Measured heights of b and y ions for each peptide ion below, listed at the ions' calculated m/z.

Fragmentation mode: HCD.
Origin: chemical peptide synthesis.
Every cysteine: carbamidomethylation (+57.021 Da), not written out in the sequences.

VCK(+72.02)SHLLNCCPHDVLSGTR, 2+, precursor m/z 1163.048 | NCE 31
	175.119;30 y1
	276.167;7 y2
	333.188;15 y3
	420.220;68 y4
	533.304;45 y5
	632.373;100 y6
	672.797;4 b10++
	747.400;53 y7
	884.458;11 y8
	981.511;68 y9
	1415.615;30 y12

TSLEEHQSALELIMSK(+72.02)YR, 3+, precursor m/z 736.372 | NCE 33
	175.119;16 y1
	189.087;5 b2
	338.182;12 y2
	435.231;4 y6++
	456.707;2 b8++
	491.773;3 y7++
	492.225;4 b9++
	538.298;14 y3
	548.767;5 b10++
	613.288;9 b11++
	625.330;65 y4
	669.830;3 b12++
	697.315;4 b6
	756.371;100 y5
	824.430;2 y13++
	825.374;9 b7
	869.455;54 y6
	912.406;8 b8
	982.539;28 y7
	983.443;25 b9
	1096.527;18 b10
	1111.582;12 y8
	1224.666;4 y9
	1225.570;40 b11
	1338.654;14 b12
	1382.735;2 y11
	1451.738;2 b13

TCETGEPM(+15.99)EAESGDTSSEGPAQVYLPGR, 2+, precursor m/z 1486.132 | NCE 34
	175.119;11 y1
	232.140;5 y2
	329.193;100 y3
	442.277;21 y4
	605.341;29 y5
	704.409;18 y6
	832.468;6 y7
	1000.557;11 y9
	1057.579;19 y10
	1186.621;4 y11
	1273.654;8 y12
	1633.782;5 y16
	1720.814;9 y17

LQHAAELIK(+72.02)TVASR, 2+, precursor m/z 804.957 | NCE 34
	175.119;19 y1
	242.150;12 b2
	333.188;9 y3
	379.209;37 b3
	432.257;6 y4
	450.246;12 b4
	521.283;7 b5
	533.304;13 y5
	650.326;10 b6
	684.386;59 y12++
	733.420;30 y6
	763.410;9 b7
	846.504;27 y7
	959.588;31 y8
	1088.631;35 y9
	1159.668;100 y10
	1230.705;88 y11
	1367.764;33 y12

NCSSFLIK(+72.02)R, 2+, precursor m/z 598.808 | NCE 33
	175.119;16 y1
	301.205;1 y4++
	362.113;1 b3
	374.739;1 y5++
	375.235;22 y2
	488.319;33 y3
	601.403;39 y4
	748.472;34 y5
	835.504;50 y6
	922.536;100 y7

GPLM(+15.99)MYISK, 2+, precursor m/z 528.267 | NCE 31
	147.113;74 y1
	155.081;100 b2
	234.145;49 y2
	268.166;16 b3
	321.170;1 y5++
	347.229;16 y3
	394.688;1 y6++
	415.201;18 b4
	451.230;3 y7++
	499.756;33 y8++
	510.292;23 y4
	546.241;2 b5
	641.333;29 y5
	709.305;5 b6
	788.368;35 y6
	822.389;2 b7
	901.452;29 y7
	909.421;1 b8